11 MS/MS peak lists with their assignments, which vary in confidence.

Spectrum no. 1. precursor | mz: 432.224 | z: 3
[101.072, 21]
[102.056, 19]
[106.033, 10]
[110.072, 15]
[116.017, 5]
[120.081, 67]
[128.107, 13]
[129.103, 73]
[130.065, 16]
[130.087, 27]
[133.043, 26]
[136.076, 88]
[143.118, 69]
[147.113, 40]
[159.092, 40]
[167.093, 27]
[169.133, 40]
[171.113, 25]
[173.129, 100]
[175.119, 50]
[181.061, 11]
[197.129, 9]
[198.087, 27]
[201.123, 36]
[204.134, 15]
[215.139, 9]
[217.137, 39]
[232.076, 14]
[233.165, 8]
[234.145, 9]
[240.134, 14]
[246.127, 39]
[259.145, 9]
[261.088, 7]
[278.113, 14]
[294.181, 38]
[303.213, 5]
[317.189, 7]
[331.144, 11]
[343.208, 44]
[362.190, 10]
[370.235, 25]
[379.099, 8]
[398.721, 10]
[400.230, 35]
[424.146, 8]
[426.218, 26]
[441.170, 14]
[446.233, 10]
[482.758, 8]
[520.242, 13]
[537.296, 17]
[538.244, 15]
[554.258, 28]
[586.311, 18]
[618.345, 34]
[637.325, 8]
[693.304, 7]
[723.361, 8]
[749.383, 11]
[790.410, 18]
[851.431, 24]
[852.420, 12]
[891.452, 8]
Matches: {"VAC[Carbamidomethyl]IGAWH[Carbamidomethyl]PAR": "low, 40%"}
Fragment ions: 110.072 (imm(H)), 133.043 (imm(C(cam))), 143.118 (a2), 159.092 (imm(W)), 171.113 (b2), 175.119 (y1), 331.144 (b3), 343.208 (y3), 362.190 (y5^2), 426.218 (y7^2), 482.758 (y8^2), 537.296 (y4), 554.258 (y9-NH3^2), 723.361 (y5), 851.431 (y7)

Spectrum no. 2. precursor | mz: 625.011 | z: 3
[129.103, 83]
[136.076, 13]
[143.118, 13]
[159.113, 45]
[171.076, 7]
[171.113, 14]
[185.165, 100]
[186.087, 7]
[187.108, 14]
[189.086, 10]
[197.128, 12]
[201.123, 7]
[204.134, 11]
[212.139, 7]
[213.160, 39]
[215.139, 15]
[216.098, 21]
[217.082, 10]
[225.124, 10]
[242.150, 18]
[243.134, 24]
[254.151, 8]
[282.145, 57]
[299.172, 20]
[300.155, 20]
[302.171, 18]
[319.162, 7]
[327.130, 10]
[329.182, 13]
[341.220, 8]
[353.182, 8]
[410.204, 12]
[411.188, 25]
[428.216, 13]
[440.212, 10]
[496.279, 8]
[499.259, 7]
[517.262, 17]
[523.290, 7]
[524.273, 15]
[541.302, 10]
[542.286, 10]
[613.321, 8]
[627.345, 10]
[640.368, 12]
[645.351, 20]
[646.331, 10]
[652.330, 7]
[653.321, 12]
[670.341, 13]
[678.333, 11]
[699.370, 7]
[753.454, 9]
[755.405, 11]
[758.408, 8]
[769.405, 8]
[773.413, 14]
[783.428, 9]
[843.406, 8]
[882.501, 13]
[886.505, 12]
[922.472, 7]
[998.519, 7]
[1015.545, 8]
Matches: {"VLQGLEIELQSQLSMK[Carbamidomethyl]": "very low, 30%", "VLQGLEIELQSQLSM[Carbamidomethyl]K": "very low, 5%"}
Fragment ions (first sequence): 185.165 (a2), 187.108 (y1-NH3), 204.134 (y1), 213.160 (b2), 282.145 (internal-GLE-H2O), 299.172 (internal-LQG), 300.155 (internal-GLE), 329.182 (internal-LQS), 341.220 (b3), 428.216 (internal-QGLE), 640.368 (b6), 645.351 (y5-H2O), 646.331 (y5-NH3), 753.454 (b7), 882.501 (b8)

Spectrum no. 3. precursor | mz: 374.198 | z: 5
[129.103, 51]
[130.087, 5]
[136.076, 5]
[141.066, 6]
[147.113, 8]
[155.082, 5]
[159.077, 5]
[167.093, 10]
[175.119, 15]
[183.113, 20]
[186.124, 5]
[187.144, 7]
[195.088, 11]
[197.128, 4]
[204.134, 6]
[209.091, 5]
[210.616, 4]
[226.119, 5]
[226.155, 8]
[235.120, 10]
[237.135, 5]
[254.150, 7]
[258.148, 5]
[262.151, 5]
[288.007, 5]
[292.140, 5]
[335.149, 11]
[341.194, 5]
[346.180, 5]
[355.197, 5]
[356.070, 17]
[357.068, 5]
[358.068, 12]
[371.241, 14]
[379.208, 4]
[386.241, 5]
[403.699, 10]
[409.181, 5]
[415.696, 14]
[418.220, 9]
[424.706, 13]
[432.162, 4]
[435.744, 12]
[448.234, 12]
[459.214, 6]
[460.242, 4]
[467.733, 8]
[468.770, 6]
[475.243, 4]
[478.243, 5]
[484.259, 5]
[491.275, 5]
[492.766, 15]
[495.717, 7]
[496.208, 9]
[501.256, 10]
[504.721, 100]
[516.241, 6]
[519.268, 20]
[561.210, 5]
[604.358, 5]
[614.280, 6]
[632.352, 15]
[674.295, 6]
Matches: {"DKPHVNVGTIGH[Carbamidomethyl]VDHGK": "very low, 30%", "DKPHVNVGTIGHVD[Carbamidomethyl]HGK": "very low, 10%"}
Fragment ions (first sequence): 129.103 (y1-H2O), 130.087 (y1-NH3), 147.113 (y1), 186.124 (y2-H2O), 204.134 (y2), 226.119 (b2-H2O), 341.194 (y3), 346.180 (b6^2), 403.699 (y7^2), 460.242 (y8^2), 478.243 (b4)

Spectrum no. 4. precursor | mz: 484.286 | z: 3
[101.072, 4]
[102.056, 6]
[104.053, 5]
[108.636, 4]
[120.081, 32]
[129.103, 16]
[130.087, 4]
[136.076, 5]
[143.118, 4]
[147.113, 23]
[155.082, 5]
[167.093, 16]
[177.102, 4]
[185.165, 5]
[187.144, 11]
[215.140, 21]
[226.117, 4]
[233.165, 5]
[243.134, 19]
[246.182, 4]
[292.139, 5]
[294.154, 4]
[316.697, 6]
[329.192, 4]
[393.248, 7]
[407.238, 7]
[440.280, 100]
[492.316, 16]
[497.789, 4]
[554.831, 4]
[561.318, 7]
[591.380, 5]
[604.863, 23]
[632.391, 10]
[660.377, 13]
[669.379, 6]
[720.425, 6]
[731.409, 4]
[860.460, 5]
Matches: {"LVH[Carbamidomethyl]PGVAEVVFVK": "low, 55%", "[Carbamidomethyl]-LVHPGVAEVVFVK": "very low, 20%"}
Fragment ions (first sequence): 102.056 (imm(E)), 120.081 (imm(F)), 129.103 (y1-H2O), 130.087 (y1-NH3), 147.113 (y1), 185.165 (a2), 246.182 (y2), 393.248 (y3), 407.238 (b3), 492.316 (y4), 561.318 (b5), 591.380 (y5), 660.377 (b6), 669.379 (y12^2), 720.425 (y6), 731.409 (b7), 860.460 (b8)

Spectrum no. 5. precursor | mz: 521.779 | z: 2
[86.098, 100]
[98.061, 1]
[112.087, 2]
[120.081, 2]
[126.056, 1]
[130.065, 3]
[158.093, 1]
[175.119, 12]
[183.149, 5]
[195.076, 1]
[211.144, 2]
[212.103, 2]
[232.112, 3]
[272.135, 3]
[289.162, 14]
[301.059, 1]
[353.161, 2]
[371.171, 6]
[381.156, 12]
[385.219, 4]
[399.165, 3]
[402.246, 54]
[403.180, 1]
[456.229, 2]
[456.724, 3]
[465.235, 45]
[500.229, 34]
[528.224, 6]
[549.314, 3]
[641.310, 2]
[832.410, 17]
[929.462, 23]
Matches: {"IPD[Dehydrated]WFLNR": "high, 90%"}
Mods: dehydration on D3
Fragment ions: 86.098 (imm(L/I)), 112.087 (imm(R-NH3)), 120.081 (imm(F)), 158.093 (y1-NH3), 175.119 (y1), 183.149 (a2), 195.076 (internal-PD[Dehydrated]), 211.144 (b2), 272.135 (y2-NH3), 289.162 (y2), 381.156 (internal-PD[Dehydrated]W), 385.219 (y3-NH3), 402.246 (y3), 456.229 (y7-H2O^2), 456.724 (y7-NH3^2), 465.235 (y7^2), 528.224 (internal-PD[Dehydrated]WF), 549.314 (y4), 641.310 (b5), 832.410 (y6), 929.462 (y7)

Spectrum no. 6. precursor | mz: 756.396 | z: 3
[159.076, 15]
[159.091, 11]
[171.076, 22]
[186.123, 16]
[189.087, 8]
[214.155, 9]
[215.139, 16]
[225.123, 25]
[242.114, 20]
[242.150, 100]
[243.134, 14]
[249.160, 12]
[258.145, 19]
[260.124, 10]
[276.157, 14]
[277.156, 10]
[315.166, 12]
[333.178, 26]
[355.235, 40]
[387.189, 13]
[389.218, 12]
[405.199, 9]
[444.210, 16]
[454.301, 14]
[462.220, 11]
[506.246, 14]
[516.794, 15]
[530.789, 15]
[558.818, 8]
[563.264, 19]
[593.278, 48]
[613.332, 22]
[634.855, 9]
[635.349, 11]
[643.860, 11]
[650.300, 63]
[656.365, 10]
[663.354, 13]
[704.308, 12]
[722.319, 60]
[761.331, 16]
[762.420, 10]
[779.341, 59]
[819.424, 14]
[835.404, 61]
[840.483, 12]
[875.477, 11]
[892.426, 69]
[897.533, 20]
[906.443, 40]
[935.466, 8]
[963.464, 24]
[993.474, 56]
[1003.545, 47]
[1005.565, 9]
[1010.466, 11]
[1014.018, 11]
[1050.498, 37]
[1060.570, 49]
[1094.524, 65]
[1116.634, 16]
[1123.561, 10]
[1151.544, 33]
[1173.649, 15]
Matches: {"LQLVKEEYITSALE[Carbamidomethyl]STEEK": "very low, 25%", "LQLVKEEYITSALESTE[Carbamidomethyl]EK": "very low, 15%", "LQLVKEEYITSALESTEE[Carbamidomethyl]K": "very low, 15%", "LQLVKEEYITSALESTEEK[Carbamidomethyl]": "very low, 5%"}
Fragment ions (first sequence): 159.076 (internal-SA), 171.076 (internal-TS-H2O), 189.087 (internal-TS), 214.155 (a2), 215.139 (internal-IT), 225.123 (b2-NH3), 242.114 (internal-TSA-H2O), 242.150 (b2), 249.160 (internal-YI-CO), 258.145 (y2-H2O), 260.124 (internal-TSA), 276.157 (y2), 277.156 (internal-YI), 355.235 (b3), 387.189 (y3-H2O), 405.199 (y3), 454.301 (b4), 506.246 (y4), 558.818 (b9^2), 593.278 (y5), 643.860 (b11-H2O^2), 761.331 (y6-H2O), 779.341 (y6), 840.483 (b7), 892.426 (y7), 963.464 (y8), 1003.545 (b8), 1050.498 (y9), 1116.634 (b9), 1151.544 (y10)

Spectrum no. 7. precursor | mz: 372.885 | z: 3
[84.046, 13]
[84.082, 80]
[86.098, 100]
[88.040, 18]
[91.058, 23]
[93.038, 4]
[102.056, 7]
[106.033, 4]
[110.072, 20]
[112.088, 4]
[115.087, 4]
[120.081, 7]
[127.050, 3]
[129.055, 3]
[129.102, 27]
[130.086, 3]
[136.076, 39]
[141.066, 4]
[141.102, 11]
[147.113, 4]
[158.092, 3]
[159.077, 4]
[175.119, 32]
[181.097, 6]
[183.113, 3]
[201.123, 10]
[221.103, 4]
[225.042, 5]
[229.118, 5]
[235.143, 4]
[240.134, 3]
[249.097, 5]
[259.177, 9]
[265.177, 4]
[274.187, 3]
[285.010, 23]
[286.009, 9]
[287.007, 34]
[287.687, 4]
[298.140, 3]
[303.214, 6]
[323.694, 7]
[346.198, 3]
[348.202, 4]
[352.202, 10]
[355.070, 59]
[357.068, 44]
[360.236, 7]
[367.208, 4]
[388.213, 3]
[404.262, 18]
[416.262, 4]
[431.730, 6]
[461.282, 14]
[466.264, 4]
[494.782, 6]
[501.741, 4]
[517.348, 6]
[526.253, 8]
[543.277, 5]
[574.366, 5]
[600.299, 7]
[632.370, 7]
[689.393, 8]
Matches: {"KADIDLTK[Carbamidomethyl]R": "low, 55%", "KADID[Carbamidomethyl]LTKR": "very low, 5%"}
Fragment ions (first sequence): 84.082 (imm(K-NH3)), 86.098 (imm(L/I)), 88.040 (imm(D)), 112.088 (imm(R-NH3)), 158.092 (y1-NH3), 175.119 (y1), 183.113 (b2-NH3), 287.687 (y4^2), 298.140 (b3-NH3), 360.236 (y2), 367.208 (precursor-NH3^3), 461.282 (y3), 526.253 (b5-NH3), 543.277 (b5), 574.366 (y4), 689.393 (y5)

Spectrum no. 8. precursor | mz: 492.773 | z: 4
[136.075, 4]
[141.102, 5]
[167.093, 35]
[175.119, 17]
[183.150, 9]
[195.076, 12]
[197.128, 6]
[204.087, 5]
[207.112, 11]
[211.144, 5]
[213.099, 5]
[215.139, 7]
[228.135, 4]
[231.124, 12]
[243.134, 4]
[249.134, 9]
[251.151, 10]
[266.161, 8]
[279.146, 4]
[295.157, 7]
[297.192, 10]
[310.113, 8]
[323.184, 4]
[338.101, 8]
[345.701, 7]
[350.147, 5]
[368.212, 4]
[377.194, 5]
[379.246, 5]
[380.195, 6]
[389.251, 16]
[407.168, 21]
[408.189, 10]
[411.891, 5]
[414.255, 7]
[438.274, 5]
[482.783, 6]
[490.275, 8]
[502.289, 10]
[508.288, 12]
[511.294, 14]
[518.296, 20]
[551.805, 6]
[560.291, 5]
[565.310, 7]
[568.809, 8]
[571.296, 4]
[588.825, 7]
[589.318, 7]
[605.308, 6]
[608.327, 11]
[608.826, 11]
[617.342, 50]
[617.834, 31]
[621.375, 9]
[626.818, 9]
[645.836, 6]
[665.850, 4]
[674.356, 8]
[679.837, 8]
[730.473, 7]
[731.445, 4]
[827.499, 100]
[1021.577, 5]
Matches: {"KHLEINPDH[Carbamidomethyl]PIVETLR": "moderate, 70%"}
Fragment ions: 175.119 (y1), 183.150 (internal-PI-CO), 197.128 (internal-TL-H2O), 211.144 (internal-PI), 215.139 (internal-TL), 228.135 (internal-IN), 243.134 (internal-LE), 249.134 (b2-NH3), 251.151 (internal-HL), 266.161 (b2), 310.113 (internal-DH[Carbamidomethyl]), 368.212 (b6^2), 379.246 (b3), 380.195 (internal-HLE), 389.251 (y3), 407.168 (internal-PDH[Carbamidomethyl]), 411.891 (y10^3), 414.255 (y7^2), 490.275 (b4-H2O), 502.289 (y8-H2O^2), 508.288 (b4), 511.294 (y8^2), 518.296 (y4), 560.291 (y9-NH3^2), 568.809 (y9^2), 571.296 (b9^2), 608.327 (y10-H2O^2), 608.826 (y10-NH3^2), 617.342 (y10^2), 621.375 (b5), 665.850 (y11-NH3^2), 674.356 (y11^2), 827.499 (y7), 1021.577 (y8)

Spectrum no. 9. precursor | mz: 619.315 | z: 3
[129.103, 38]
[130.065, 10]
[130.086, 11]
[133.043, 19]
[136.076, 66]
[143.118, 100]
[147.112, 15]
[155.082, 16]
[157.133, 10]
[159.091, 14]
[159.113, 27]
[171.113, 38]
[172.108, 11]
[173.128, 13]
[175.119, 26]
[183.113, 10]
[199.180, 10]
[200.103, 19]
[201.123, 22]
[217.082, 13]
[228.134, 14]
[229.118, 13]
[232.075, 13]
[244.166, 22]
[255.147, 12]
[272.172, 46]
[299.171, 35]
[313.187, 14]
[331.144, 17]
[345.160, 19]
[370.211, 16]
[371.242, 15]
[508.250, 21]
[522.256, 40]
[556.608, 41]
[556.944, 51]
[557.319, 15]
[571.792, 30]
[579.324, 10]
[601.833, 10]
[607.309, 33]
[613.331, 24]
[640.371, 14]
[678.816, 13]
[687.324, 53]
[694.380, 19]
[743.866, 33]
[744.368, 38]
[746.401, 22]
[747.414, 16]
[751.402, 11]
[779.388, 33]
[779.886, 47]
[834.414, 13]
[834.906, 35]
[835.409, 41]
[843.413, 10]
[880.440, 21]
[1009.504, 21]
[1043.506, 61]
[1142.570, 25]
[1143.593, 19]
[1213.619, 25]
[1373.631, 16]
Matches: {"AVQALC[Carbamidomethyl]AVYE[Carbamidomethyl]HWVPR": "low, 40%", "AVQALC[Carbamidomethyl]AVYEH[Carbamidomethyl]WVPR": "very low, 35%"}
Fragment ions (first sequence): 133.043 (imm(C(cam))), 136.076 (imm(Y)), 143.118 (a2), 159.091 (imm(W)), 171.113 (b2), 172.108 (internal-QA-CO), 175.119 (y1), 200.103 (internal-QA), 228.134 (internal-VQ), 232.075 (internal-C[Carbamidomethyl]A), 255.147 (y2-NH3), 272.172 (y2), 299.171 (b3), 313.187 (internal-QAL), 331.144 (internal-C[Carbamidomethyl]AV), 345.160 (internal-ALC[Carbamidomethyl]), 370.211 (b4), 371.242 (y3), 522.256 (y7^2), 557.319 (y4), 571.792 (y8^2), 607.309 (y9^2), 678.816 (y10-NH3^2), 687.324 (y10^2), 694.380 (y5), 743.866 (y11^2), 744.368 (y11^2 iso1), 779.388 (y12^2), 779.886 (y12^2 iso1), 834.414 (y13-H2O^2), 834.906 (y13-NH3^2), 835.409 (y13-NH3^2 iso1), 843.413 (y13^2), 880.440 (y6), 1043.506 (y7), 1142.570 (y8), 1213.619 (y9), 1373.631 (y10)

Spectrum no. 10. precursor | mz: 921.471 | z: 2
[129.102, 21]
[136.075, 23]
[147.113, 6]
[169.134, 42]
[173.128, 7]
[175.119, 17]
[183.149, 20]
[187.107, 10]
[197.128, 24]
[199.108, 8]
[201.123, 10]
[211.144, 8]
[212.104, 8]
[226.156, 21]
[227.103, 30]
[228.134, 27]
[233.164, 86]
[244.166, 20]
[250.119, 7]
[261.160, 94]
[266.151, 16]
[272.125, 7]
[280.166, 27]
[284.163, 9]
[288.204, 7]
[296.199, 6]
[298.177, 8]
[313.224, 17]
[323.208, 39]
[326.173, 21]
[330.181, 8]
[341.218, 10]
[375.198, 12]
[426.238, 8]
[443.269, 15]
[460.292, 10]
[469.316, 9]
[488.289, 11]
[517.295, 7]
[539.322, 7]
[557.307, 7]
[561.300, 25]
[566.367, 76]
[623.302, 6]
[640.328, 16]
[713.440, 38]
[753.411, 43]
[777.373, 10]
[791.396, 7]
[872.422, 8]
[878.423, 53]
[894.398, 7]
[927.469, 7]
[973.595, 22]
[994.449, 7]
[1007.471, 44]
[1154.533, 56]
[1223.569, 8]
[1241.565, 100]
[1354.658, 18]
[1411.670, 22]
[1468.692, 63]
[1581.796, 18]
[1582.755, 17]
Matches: {"LFIGGLSFETTDE[Carbamidomethyl]SLR": "moderate, 70%"}
Fragment ions: 173.128 (internal-LS-CO), 175.119 (y1), 201.123 (internal-LS), 228.134 (internal-IGG), 233.164 (a2), 261.160 (b2), 288.204 (y2), 341.218 (internal-IGGL), 460.292 (a5), 488.289 (b5), 561.300 (y4), 777.373 (y6), 791.396 (y14^2), 878.423 (y7), 1007.471 (y8), 1154.533 (y9), 1223.569 (y10-H2O), 1241.565 (y10), 1354.658 (y11), 1411.670 (y12), 1468.692 (y13), 1581.796 (y14)

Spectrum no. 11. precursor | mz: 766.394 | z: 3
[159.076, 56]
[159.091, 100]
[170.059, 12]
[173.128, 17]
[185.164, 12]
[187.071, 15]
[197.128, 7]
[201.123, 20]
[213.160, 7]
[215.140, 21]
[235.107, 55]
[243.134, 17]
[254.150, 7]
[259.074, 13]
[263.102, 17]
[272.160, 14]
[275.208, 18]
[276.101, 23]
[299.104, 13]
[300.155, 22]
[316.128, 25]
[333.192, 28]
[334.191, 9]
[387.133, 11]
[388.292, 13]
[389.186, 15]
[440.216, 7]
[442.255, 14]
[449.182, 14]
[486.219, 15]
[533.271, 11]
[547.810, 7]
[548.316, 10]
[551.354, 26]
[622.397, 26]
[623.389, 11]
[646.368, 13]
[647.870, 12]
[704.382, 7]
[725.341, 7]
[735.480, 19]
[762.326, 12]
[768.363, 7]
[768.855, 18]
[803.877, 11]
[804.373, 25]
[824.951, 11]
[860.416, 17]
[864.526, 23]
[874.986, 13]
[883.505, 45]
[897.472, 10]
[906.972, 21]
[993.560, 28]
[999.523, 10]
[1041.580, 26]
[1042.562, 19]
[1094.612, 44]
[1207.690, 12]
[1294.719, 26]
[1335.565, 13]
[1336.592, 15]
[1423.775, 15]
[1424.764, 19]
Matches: {"ADLE[Carbamidomethyl]M[Oxidation]QIESLTEELAYLKK": "moderate, 75%"}
Fragment ions: 159.076 (a2), 187.071 (b2), 272.160 (a3), 275.208 (y2), 300.155 (b3), 388.292 (y3), 389.186 (internal-M[Oxidation]QI), 486.219 (b4), 547.810 (y9^2), 551.354 (y4), 622.397 (y5), 647.870 (y11^2), 735.480 (y6), 864.526 (y7), 897.472 (y15-H2O^2), 993.560 (y8), 999.523 (y16^2), 1094.612 (y9), 1207.690 (y10), 1294.719 (y11), 1423.775 (y12)

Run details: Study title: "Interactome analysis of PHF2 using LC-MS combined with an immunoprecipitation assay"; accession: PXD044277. Sample origin: Homo sapiens. The study seeks proteins that interact with the histone demethylase PHF2 in liver cancer cells. HepG2 cells expressing Flag/SBP-tagged PHF2 were lysed, and PHF2 complexes were pulled down with either anti-Flag or streptavidin affinity beads, then identified by LC-MS/MS. HepG2 cells transfected with Flag/SBP-PHF2; anti-Flag or streptavidin affinity pull-down; SDS-PAGE, in-gel reduction, alkylation and trypsin digestion; nanoLC (Easy nLC-1000) Q Exactive, data-dependent top-20 MS/MS, 70 min gradient. Sample details: strain: HepG2; material: cells; genotype: overexpression of Flag/SBP-tagged PHF2; extract: anti-Flag affinity pull-down; treatment: bait: Flag/SBP-PHF2. Cleaved with trypsin. For these measurements the instrument was Q Exactive and fragmentation was done by HCD.